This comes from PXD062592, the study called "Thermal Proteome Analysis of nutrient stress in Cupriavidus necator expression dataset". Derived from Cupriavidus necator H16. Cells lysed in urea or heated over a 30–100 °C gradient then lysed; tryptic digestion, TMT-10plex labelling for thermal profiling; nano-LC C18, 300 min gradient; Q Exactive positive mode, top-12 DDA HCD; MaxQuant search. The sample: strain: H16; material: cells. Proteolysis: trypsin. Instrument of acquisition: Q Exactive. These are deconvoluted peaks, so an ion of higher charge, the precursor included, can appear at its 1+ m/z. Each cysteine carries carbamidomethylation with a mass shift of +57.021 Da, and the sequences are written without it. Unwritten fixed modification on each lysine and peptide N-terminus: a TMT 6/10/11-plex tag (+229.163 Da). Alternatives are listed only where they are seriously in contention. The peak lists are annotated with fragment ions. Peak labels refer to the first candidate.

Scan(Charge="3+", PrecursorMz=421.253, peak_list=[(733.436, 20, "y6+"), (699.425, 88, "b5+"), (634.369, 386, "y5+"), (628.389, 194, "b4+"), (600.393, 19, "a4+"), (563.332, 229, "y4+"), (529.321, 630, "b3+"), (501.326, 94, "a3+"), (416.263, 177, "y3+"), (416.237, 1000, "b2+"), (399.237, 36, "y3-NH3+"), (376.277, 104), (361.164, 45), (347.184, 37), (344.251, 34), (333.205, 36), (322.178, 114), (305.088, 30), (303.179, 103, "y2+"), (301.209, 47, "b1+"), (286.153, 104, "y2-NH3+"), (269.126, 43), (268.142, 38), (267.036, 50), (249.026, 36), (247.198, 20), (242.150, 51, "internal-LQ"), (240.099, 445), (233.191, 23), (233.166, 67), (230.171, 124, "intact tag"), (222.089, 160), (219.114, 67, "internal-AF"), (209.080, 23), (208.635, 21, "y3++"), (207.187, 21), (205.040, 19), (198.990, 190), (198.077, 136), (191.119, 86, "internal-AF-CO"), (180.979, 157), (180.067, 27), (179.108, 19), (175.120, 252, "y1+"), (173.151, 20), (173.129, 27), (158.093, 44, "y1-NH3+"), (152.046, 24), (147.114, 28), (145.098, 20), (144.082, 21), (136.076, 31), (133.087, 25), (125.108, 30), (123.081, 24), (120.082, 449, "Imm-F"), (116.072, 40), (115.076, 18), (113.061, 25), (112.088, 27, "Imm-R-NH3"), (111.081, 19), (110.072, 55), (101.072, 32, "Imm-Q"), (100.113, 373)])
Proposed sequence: ADIVAFLQR (confident, 99%)
Mods: only the fixed ones
Elemental formula: C55[13C]4H97N14[15N]O15
Calculated mass: 1260.7393 Da
Bond coverage: 8 of 8
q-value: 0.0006
Protein: Nuclear transport factor 2 family protein (H16_B1095, Q0K288)
Protein positions: 59-67
Species: Cupriavidus necator
Observed mass: 1260.737 Da
Residues whose order the peaks leave open: none